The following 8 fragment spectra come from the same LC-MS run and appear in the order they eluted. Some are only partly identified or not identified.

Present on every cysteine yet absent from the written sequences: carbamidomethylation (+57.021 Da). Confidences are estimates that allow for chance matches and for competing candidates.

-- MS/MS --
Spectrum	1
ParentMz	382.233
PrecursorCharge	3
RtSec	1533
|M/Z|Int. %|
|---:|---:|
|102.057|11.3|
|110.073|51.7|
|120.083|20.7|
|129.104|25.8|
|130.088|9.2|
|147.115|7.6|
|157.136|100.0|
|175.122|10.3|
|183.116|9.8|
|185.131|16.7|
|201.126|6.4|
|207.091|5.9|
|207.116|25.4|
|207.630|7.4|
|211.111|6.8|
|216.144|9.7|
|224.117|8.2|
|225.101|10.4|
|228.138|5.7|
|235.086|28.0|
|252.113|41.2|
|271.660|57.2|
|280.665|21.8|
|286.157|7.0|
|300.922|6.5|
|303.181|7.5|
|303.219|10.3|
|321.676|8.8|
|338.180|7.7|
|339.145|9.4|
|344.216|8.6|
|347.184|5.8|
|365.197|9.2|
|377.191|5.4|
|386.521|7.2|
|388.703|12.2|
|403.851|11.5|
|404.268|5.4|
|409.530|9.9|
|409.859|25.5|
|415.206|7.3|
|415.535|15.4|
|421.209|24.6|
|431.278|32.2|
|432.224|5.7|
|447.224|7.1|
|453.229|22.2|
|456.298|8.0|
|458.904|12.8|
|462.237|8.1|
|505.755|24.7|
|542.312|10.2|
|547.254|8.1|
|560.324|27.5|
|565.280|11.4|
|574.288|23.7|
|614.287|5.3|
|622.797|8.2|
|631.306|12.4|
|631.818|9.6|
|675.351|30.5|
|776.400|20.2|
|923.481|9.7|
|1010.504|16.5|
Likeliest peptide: TKDLPSVTKR (0.90)
Ion assignments: y(1) at 175.122, y(2) at 303.219, y(3) at 404.268, y(6)^2 at 344.216

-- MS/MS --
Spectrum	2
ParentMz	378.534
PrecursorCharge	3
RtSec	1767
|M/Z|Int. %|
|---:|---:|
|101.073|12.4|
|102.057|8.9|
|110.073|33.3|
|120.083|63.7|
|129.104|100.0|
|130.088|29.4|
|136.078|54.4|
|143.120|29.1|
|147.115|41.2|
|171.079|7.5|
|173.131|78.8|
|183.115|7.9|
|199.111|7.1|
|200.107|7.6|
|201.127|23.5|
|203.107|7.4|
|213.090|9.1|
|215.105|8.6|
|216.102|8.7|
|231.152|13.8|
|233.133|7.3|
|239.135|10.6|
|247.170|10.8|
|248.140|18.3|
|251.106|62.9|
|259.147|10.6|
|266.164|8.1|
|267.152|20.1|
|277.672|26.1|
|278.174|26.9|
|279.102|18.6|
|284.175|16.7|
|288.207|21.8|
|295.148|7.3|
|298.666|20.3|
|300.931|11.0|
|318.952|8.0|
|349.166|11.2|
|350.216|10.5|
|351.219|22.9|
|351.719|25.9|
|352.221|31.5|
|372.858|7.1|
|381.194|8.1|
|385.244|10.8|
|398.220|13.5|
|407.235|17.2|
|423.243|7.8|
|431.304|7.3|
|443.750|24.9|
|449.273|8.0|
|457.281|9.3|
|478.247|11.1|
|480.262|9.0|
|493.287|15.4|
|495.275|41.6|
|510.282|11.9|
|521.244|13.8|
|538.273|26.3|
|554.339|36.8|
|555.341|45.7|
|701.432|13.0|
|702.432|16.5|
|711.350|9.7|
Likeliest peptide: KFFDTPNHK (0.99)
Ion assignments: y(1) at 147.115, y(2) at 284.175, y(3) at 398.220, y(4) at 495.275, y(4)^2 at 248.140, y(5)^2 at 298.666, y(6) at 711.350, b(3) at 423.243, b(4) at 538.273, y(1)-H2O at 129.104, y(1)-NH3 at 130.088, y(2)-H2O at 266.164, y(2)-NH3 at 267.152, y(3)-NH3 at 381.194, y(4)-NH3 at 478.247, b(2)-NH3 at 259.147, b(4)-NH3 at 521.244, precursor-NH3^3 at 372.858, internal-PNH at 349.166, H immonium at 110.073, F immonium at 120.083

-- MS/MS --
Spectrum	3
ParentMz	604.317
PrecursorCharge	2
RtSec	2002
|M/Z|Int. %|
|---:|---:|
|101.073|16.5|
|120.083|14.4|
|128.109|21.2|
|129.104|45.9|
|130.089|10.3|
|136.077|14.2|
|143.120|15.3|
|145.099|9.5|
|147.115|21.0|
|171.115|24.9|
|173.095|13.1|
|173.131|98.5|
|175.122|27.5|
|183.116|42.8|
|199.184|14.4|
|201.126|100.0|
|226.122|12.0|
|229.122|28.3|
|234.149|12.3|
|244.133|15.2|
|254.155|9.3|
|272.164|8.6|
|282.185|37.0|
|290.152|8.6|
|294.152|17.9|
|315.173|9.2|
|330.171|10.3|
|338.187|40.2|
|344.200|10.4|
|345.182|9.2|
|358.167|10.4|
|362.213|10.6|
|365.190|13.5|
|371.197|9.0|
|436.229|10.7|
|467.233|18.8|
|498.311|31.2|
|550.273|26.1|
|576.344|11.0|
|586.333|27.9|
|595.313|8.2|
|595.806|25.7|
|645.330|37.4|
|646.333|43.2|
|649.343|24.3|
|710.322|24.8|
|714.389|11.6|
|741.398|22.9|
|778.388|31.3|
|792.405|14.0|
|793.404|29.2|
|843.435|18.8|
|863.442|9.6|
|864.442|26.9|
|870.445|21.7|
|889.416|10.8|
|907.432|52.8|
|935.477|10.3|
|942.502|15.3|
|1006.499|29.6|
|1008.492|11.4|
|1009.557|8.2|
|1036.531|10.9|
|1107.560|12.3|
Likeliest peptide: VTVEEVNAAM(ox)K as its M+1 isotope (0.90)
Ion assignments: y(1) at 147.115, y(2) at 294.152, y(3) at 365.190, y(4) at 436.229, y(5) at 550.273, y(6) at 649.343, y(7) at 778.388, y(8) at 907.432, y(9) at 1006.499, y(10) at 1107.560, b(2) at 201.126, y(1)-H2O at 129.104, y(1)-NH3 at 130.089, y(7)-CH4SO at 714.389, y(8)-CH4SO at 843.435, y(8)-H2O at 889.416, y(9)-CH4SO at 942.502, b(2)-H2O at 183.116, b(3)-H2O at 282.185, a(2) at 173.131, internal-TVE at 330.171, internal-VEE at 358.167
Another precursor seems to contribute: VATAAFPEQSGK, charge 2, m/z 603.32; its peaks: b(2) at 171.115, b(3) at 272.164, y(6) at 645.330, y(7) at 792.405, y(8) at 863.442

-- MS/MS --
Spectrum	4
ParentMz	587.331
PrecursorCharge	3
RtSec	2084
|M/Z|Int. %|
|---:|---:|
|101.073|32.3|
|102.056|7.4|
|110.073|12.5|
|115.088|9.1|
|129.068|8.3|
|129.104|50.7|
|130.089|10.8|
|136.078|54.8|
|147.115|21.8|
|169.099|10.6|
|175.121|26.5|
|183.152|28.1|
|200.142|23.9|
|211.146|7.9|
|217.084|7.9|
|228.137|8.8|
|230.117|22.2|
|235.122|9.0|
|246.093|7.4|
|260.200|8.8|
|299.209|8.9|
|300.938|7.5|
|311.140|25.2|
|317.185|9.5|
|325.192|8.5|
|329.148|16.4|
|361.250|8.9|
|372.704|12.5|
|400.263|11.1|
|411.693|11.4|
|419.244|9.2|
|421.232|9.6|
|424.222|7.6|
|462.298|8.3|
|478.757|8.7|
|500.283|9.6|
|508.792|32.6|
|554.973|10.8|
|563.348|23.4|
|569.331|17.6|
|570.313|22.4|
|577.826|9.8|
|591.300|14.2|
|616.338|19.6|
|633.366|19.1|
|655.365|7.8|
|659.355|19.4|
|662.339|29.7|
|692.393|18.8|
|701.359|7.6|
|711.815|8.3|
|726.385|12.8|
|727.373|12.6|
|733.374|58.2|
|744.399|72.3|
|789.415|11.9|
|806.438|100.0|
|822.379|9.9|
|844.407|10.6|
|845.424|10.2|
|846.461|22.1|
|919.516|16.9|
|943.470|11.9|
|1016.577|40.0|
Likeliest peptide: AKVTSEQPLNETTTIK (0.99)
Ion assignments: y(1) at 147.115, y(2) at 260.200, y(3) at 361.250, y(4) at 462.298, y(5) at 563.348, y(6) at 692.393, y(7) at 806.438, y(8) at 919.516, y(9) at 1016.577, y(9)^2 at 508.792, b(2) at 200.142, b(3) at 299.209, b(4) at 400.263, b(6) at 616.338, b(7) at 744.399, b(7)^2 at 372.704, b(8)^2 at 421.232, y(1)-H2O at 129.104, y(1)-NH3 at 130.089, y(7)-NH3 at 789.415, y(9)-NH3^2 at 500.283, b(7)-H2O at 726.385, b(7)-NH3 at 727.373, internal-PL-CO at 183.152, internal-PL at 211.146, internal-SE at 217.084, internal-LN at 228.137, internal-PLN at 325.192, Q immonium at 101.073, E immonium at 102.056
Another precursor seems to contribute: EAQIAASTMPR, charge 2, m/z 587.81; its peaks: y(1) at 175.121, b(3) at 329.148, y(5) at 591.300, y(6) at 662.339, y(7) at 733.374, y(8) at 846.461

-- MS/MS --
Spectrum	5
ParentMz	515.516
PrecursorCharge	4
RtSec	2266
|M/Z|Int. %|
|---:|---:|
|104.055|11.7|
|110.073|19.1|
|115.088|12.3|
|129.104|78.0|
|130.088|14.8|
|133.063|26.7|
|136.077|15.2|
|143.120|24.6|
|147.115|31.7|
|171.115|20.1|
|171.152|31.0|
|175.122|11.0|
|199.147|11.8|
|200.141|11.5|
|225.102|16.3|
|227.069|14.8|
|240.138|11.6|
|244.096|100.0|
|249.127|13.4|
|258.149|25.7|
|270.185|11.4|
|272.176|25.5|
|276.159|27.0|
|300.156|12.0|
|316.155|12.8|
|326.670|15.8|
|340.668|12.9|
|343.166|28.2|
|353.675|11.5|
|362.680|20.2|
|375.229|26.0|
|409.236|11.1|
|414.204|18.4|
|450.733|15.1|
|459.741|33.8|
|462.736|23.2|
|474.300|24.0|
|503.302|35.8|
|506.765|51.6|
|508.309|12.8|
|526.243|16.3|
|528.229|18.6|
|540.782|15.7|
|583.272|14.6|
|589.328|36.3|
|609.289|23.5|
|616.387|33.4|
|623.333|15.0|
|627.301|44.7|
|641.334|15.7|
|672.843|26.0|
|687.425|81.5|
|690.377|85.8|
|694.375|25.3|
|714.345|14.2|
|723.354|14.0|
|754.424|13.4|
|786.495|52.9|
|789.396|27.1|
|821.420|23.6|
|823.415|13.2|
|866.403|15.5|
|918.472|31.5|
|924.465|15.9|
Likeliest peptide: AYKEDTSALGVTEADVHPR (0.90)
Ion assignments: y(1) at 175.122, y(2) at 272.176, y(3) at 409.236, y(4) at 508.309, y(5) at 623.333, y(6) at 694.375, y(7) at 823.415, y(8) at 924.465, y(8)^2 at 462.736, y(10)^2 at 540.782, b(8) at 866.403, H immonium at 110.073, Y immonium at 136.077
Another precursor seems to contribute: DQVAITAGVR, charge 2, m/z 515.29; its peaks: b(2) at 244.096, b(3) at 343.166, b(4) at 414.204, y(5) at 503.302, y(6) at 616.387, y(7) at 687.425, y(8) at 786.495

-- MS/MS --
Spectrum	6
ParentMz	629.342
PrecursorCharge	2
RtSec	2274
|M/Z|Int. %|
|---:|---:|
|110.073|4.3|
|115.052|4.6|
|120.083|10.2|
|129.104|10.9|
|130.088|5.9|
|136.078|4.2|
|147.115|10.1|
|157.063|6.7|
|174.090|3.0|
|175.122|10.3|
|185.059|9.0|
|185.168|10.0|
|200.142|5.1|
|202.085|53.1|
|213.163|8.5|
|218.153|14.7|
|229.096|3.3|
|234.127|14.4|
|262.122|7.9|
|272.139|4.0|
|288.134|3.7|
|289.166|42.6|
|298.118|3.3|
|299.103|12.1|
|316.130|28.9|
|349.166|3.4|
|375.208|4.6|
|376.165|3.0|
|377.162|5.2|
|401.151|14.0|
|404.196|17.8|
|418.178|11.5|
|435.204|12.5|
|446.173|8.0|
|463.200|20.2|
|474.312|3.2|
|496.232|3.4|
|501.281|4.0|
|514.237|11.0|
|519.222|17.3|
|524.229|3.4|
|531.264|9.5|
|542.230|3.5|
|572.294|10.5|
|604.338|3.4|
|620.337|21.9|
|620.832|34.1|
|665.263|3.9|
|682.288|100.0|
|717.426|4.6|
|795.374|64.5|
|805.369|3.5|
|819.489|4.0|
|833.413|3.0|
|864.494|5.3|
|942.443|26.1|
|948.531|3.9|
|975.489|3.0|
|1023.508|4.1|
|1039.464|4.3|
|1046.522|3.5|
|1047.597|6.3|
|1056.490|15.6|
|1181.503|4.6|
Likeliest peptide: QGAHFLSVAEAK (0.90)
Ion assignments: y(1) at 147.115, y(2) at 218.153, y(6) at 604.338, y(7) at 717.426, y(8) at 864.494, y(9)^2 at 501.281, y(1)-H2O at 129.104, y(1)-NH3 at 130.088, y(2)-H2O at 200.142, b(4)-NH3 at 377.162, b(5)-NH3 at 524.229, b(10)-NH3 at 1023.508, precursor-H2O^2 at 620.337, precursor-NH3^2 at 620.832, H immonium at 110.073, F immonium at 120.083
Another precursor seems to contribute: SNNFIYDDNR, charge 2, m/z 629.29; its peaks: y(1) at 175.122, b(2) at 202.085, y(2) at 289.166, b(3) at 316.130, y(3) at 404.196, b(4) at 463.200, y(4) at 519.222, y(5) at 682.288, y(6) at 795.374, y(7) at 942.443, y(8) at 1056.490

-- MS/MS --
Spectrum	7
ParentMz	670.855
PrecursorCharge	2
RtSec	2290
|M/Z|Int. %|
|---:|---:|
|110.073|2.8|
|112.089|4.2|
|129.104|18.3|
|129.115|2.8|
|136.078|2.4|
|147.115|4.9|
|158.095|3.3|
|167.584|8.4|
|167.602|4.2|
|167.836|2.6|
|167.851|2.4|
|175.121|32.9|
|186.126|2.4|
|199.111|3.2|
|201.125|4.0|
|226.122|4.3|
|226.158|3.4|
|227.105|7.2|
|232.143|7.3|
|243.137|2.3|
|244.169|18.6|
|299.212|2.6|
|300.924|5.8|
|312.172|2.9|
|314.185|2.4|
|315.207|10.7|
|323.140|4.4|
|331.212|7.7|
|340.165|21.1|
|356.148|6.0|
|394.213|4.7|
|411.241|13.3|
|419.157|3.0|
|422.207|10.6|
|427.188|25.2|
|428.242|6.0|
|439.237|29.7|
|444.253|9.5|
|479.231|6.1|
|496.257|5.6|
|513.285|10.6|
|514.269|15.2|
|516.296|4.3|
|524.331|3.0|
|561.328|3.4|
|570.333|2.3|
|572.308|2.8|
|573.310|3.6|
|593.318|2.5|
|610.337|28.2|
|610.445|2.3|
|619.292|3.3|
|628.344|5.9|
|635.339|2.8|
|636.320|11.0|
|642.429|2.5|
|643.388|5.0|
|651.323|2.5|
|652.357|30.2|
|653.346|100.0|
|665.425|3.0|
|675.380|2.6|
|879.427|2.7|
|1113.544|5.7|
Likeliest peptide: KVAYIDSGSWSK (0.90)
Ion assignments: y(1) at 147.115, y(8) at 879.427, b(3) at 299.212, b(4)-H2O at 444.253, Y immonium at 136.078

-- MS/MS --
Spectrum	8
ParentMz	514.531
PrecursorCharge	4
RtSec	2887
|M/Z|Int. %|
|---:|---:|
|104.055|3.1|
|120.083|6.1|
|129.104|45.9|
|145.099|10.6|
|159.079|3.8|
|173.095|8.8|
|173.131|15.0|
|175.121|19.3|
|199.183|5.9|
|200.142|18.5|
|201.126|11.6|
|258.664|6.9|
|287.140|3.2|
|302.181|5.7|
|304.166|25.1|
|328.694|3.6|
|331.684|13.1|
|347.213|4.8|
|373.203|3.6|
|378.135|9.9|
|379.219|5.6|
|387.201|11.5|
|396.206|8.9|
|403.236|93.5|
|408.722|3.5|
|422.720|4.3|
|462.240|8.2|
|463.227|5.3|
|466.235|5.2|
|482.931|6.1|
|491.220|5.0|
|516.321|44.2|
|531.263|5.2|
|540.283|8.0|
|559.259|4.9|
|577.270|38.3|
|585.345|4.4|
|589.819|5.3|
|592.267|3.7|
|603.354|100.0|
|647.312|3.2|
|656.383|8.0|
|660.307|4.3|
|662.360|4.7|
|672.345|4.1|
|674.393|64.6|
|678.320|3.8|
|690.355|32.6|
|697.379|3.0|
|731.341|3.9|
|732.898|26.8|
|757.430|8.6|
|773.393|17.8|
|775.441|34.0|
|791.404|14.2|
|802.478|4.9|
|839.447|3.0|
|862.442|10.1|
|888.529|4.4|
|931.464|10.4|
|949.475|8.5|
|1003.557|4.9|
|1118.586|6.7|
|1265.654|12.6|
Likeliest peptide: no confident match

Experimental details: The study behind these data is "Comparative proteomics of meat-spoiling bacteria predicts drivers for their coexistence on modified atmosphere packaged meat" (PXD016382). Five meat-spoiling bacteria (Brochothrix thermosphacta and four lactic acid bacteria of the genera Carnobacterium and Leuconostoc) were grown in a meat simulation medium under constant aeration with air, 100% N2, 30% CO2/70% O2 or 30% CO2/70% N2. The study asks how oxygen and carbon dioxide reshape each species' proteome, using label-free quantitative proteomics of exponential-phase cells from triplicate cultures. Digestion of the proteins employed trypsin. Note that the data were acquired on Q Exactive HF-X with HCD fragmentation.